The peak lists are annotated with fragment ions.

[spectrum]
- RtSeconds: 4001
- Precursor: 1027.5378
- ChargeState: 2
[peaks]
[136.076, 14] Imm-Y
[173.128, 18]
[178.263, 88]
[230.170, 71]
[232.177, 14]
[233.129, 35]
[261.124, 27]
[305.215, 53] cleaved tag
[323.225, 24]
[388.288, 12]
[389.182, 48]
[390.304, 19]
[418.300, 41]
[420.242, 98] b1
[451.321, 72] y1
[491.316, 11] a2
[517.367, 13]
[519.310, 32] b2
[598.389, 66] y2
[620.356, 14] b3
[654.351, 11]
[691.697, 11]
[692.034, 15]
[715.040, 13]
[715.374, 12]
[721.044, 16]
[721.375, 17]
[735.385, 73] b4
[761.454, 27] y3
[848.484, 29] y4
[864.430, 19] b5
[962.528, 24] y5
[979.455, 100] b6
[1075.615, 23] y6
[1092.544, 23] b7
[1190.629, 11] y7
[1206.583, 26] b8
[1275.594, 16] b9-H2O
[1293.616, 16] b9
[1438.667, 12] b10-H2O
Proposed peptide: (tmtpro)-DVTDEDLNSYFK(tmtpro) - 99%
Molecular formula: C79[13C]14H142N16[15N]4O31; Calculated mass: 2053.0501 Da; Precursor mass error: +5.3 ppm; Explained intensity: 60%; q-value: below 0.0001; Protein: 3-hydroxyisobutyryl-CoA hydrolase, mitochondrial (Hibch, Q8QZS1); Location: 365-376; Neutral mass: 2053.061 Da; Stretches of unproven order: none

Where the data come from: Biological source: Mus musculus. Conditions of this sample: material: heart. Enzyme: trypsin. Instrument: Orbitrap Fusion Lumos, HCD.